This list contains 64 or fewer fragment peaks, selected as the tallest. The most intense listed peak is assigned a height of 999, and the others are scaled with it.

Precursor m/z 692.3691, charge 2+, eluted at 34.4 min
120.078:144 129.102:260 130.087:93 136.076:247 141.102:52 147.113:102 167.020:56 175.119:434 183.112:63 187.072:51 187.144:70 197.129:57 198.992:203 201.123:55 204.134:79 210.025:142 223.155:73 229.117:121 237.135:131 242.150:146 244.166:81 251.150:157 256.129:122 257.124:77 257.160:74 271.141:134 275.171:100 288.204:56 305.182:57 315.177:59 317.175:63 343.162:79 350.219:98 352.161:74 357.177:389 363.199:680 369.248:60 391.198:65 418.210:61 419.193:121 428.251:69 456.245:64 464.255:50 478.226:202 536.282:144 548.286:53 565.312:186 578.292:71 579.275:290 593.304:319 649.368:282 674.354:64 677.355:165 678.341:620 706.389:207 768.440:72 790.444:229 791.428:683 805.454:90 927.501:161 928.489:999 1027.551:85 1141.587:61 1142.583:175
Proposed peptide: GALDVHLVTN(+0.98)STR
Posterior probability: 0.99
Calculated mass: 1382.7154 Da
Share of listed intensity explained: 61%
Bond coverage: 9 of 12
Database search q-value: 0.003
Taxon: Candidatus Methylomirabilis
Measured neutral mass: 1382.724 Da
Residues whose order the peaks leave open: G1-L3, S11-T12
Assigned peaks: 175.12: y(1), 183.11: int VT-H2O, 201.12: int VT, 223.16: int HL-CO, 229.12: int LD, 237.14: int VH, 242.15: b(3), 251.15: int HL, 350.22: int VHL, 352.16: int DVH, 357.18: b(4), 363.20: y(3), 428.25: a(5), 456.25: b(5), 478.23: y(4), 565.31: a(6), 579.28: y(5), 593.30: b(6), 678.34: y(6), 706.39: b(7), 791.43: y(7), 805.45: b(8), 928.49: y(8), 1027.55: y(9), 1142.58: y(10)

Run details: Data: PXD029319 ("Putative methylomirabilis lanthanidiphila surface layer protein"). The sample material stems from Candidatus Methylomirabilis lanthanidiphila. The study asks what gives Methylomirabilis lanthanidiphila its polygonal cell shape and identifies its surface layer (S-layer) protein. S-layer patches were enriched from an anaerobic methane-oxidizing bioreactor enrichment culture by SDS boiling and ultracentrifugation, then digested in solution and analysed by shotgun proteomics, including a check for glycosylation. Protein cleavage by trypsin. Acquired on Q Exactive.